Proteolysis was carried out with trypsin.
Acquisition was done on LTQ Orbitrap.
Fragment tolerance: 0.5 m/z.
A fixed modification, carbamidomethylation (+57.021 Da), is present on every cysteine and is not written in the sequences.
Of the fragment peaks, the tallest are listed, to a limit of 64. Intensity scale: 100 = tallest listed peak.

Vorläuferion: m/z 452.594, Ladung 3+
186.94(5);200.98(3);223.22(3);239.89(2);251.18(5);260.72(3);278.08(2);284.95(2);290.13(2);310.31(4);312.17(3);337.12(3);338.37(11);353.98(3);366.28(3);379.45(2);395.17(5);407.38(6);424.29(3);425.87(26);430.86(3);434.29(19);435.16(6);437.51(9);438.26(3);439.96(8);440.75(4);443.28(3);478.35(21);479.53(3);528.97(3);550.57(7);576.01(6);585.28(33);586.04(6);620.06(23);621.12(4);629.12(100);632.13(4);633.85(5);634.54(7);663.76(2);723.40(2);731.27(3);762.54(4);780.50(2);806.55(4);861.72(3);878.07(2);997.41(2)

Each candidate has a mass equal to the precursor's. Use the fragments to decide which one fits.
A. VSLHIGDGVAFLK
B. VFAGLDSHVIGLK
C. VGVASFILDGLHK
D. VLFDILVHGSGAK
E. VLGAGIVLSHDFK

A. Compare the matched b and y ions: 13 for A, 3 for B, 3 for C, 1 for D and 3 for E.

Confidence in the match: confident, 99%
Ion assignments:
y3: 407.38
b4: 437.51
b9^2+: 439.96
y4: 478.35
y4 iso1: 479.53
y10^2+: 528.97
b5: 550.57
y11^2+: 585.28
y12-H2O^2+: 620.06
y12^2+: 629.12
y6: 634.54
y8: 806.55